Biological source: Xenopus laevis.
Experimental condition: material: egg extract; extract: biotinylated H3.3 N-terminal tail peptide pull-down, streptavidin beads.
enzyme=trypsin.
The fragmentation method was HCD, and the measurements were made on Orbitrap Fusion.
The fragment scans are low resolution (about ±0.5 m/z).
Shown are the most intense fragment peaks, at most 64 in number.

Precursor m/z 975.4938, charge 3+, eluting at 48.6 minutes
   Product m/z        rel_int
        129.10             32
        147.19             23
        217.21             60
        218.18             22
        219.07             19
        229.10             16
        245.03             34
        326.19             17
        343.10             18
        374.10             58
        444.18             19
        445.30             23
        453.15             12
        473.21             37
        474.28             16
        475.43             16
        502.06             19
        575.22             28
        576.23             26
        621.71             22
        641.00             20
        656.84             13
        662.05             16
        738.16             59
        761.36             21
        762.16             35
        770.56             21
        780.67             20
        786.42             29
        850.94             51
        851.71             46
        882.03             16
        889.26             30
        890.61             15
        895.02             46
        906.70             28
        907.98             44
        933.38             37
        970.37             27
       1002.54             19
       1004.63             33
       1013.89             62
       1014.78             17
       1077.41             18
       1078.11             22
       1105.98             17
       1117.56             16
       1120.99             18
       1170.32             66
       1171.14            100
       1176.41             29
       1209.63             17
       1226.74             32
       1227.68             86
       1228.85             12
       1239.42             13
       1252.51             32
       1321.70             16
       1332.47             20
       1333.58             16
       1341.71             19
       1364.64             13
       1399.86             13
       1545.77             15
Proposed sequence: MIEVLGEKPDLPEGPSDDLKADASNRK
Conf.: 50%
Not ruled out: MIEVLGEKPDLPEGPSDDIKADASNRK (50%)
Leucine and isoleucine cannot be told apart here.
Precursor neutral mass: 2923.460 Da
Identified fragments (best match):
575.22 → y5
761.36 → y7 +AD
889.26 → y8 +K
445.30 → y8++
1002.54 → y9 +L
1117.56 → y10 +D
906.70 → y17++
1077.41 → y20++ +KPD
1170.32 → y22++ +GE
780.67 → y22+++
1226.74 → y23++ +L
245.03 → b2 +MI
374.10 → b3 +E
473.21 → b4 +V
662.05 → b12++
129.10 → y1-H2O
474.28 → b4 isotope